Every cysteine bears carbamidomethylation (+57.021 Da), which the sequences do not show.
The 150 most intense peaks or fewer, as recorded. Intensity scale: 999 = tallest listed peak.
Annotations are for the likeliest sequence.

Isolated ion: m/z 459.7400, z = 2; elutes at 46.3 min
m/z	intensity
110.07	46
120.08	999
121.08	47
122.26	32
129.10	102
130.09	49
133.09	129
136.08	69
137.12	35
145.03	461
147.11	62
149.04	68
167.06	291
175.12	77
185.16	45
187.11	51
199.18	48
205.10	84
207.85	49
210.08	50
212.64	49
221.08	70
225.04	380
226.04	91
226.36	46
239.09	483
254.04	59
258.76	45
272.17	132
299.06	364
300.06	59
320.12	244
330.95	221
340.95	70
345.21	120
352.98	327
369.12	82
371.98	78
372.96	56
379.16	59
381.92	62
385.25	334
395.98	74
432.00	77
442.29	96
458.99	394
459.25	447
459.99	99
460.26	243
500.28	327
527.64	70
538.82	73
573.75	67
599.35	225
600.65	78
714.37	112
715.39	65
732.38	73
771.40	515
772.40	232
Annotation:
imm. F 120.08
imm. F isotope 121.08
y1 175.12
b2 205.10
y2 272.17
b3 320.12
y3 385.25
y4 500.28
y5 599.35
y6 714.37
y7 771.40
y7 isotope 772.40
Sequence: FGDVDIPR
Confidence: fairly high, 90%
Could also be: n/a
Modifications: none
Formula: C41H63N11O13
Monoisotopic mass: 917.4607 Da
Mass error: +5.2 ppm
Cleavages seen: 7 of 7
Observed mass: 917.465 Da

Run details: The sample analysed here came from Homo sapiens. The fragments were produced by HCD.